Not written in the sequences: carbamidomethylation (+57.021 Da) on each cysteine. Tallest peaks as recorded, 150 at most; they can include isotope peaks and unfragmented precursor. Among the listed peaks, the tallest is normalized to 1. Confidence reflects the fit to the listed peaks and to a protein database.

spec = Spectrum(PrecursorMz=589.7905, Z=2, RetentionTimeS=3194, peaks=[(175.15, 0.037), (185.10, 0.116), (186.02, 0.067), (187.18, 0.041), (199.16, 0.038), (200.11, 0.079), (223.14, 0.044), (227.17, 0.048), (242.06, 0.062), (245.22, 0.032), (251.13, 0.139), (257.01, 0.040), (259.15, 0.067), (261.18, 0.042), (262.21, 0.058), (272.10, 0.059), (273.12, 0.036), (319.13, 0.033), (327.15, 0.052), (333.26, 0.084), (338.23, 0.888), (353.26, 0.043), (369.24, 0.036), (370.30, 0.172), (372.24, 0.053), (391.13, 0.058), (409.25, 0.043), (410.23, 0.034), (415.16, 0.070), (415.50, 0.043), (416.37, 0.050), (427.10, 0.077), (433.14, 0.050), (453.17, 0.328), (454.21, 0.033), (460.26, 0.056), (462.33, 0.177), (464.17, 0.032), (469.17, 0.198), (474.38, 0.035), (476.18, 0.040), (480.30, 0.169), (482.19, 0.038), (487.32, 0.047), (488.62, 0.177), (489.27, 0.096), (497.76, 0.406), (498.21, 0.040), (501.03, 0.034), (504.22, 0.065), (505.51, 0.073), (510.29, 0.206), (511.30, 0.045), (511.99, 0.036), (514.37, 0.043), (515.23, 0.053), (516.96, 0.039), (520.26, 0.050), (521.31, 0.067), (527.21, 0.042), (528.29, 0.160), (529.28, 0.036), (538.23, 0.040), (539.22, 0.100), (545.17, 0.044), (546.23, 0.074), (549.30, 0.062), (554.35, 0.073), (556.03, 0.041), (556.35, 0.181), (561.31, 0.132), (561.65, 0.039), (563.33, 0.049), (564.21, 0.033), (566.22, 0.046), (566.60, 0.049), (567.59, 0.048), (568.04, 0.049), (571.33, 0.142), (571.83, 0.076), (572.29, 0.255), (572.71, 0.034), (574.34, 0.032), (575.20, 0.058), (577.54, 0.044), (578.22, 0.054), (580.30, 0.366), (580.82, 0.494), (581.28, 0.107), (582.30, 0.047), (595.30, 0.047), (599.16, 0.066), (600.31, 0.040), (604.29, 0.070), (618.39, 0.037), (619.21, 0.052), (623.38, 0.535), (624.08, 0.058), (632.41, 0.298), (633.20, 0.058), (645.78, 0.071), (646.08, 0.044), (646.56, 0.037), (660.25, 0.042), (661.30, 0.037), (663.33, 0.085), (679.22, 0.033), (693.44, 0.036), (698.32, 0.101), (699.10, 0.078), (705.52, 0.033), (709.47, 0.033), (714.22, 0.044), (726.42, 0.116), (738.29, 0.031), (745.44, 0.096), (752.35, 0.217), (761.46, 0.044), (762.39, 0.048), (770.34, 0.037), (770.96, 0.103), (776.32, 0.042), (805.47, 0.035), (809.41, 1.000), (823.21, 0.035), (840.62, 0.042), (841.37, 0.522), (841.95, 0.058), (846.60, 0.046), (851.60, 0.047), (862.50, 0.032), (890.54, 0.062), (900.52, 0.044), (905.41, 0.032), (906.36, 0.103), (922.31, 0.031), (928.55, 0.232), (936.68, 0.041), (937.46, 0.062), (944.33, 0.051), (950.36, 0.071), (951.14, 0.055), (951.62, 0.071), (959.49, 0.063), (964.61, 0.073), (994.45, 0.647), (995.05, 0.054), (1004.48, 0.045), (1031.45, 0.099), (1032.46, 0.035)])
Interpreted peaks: 175.15 y1 | 338.23 y2 | 453.17 y3 | 566.22 y4 | 623.38 y5 | 752.35 y6 | 809.41 y7 | 937.46 y8 | 469.17 y8++ | 994.45 y9 | 497.76 y9++ | 185.10 b2 | 370.30 b4 | 556.35 b6 | 726.42 b8 | 841.37 b9 | 1004.48 b10 | 549.30 y4-NH3 | 353.26 b4-NH3 | 409.25 b5-H2O | 538.23 b6-H2O | 539.22 b6-NH3 | 595.30 b7-H2O | 528.29 a6 | 580.82 precursor-H2O++ | 454.21 y3 iso1
Ranking: {"ALGQGEGLDYR": "99%"}
PTMs: none
Elemental formula: C50H79N15O18
Calculated mass: 1177.5728 Da
Error: -5.3 ppm
Residues whose order the peaks leave open: A1-L2

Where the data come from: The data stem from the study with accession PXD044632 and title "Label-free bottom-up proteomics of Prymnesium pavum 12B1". The sample material stems from Prymnesium parvum. Sample details: strain: 12B1; material: lyophilized cell pellet; extract: tryptic peptides (urea/SDS lysate). The proteins had been digested by trypsin. The peptide ions were fragmented by CID; the mass spectrometer was Orbitrap Fusion. The fragment scans are low resolution (about ±0.5 m/z).